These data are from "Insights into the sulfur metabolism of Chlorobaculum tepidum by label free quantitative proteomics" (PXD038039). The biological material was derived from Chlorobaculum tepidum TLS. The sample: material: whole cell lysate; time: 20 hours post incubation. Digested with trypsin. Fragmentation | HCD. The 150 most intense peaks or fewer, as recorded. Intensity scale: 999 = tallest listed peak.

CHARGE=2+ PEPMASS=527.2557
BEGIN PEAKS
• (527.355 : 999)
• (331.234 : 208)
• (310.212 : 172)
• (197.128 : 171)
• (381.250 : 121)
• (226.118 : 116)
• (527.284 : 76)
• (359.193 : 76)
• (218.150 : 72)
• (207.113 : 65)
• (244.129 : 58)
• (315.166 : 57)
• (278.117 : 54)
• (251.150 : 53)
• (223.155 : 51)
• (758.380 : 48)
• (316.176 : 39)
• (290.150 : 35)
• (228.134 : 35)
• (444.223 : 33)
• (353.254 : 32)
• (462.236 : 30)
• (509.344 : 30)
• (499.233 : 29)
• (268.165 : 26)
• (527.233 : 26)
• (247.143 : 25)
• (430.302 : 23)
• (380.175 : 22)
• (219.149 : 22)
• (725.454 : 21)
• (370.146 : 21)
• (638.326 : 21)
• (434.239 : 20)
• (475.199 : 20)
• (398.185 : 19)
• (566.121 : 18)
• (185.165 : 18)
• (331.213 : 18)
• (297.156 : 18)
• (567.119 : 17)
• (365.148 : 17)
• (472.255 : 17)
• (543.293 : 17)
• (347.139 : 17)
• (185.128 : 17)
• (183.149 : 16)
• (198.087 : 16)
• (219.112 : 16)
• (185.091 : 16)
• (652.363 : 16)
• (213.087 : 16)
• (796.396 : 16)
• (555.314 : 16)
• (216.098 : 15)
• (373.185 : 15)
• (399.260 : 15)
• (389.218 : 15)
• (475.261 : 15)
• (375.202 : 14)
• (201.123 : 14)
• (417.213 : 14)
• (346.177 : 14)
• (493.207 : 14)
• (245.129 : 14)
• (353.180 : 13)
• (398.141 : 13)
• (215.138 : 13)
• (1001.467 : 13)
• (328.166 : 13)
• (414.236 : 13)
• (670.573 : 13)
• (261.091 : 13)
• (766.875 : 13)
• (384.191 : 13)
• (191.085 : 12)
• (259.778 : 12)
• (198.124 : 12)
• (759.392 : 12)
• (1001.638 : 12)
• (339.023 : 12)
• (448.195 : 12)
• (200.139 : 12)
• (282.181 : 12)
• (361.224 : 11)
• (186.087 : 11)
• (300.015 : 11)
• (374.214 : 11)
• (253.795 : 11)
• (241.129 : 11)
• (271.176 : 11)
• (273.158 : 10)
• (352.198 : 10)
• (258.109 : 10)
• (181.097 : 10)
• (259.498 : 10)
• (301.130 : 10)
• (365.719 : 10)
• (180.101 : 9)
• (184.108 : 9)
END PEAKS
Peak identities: {"278.117": "y2", "365.148": "y3", "493.207": "y4", "244.129": "b3", "315.166": "b4", "462.236": "b5", "261.091": "y2-NH3", "347.139": "y3-H2O", "475.199": "y4-H2O", "226.118": "b3-H2O", "297.156": "b4-H2O", "444.223": "b5-H2O", "543.293": "b6-H2O", "758.380": "b8-H2O", "434.239": "a5", "245.129": "b3 13C"}
Best match: ATAAFVQSMQ
ID confidence: very high
Molecular formula: C45H72N12O15S
Mass error: +0.7 ppm
Bonds covered: 6 of 9
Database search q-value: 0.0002
From protein: Adhesion protein, putative (CT2106, Q8KAQ0)
Order taken from the database: A1-A3, M9-Q10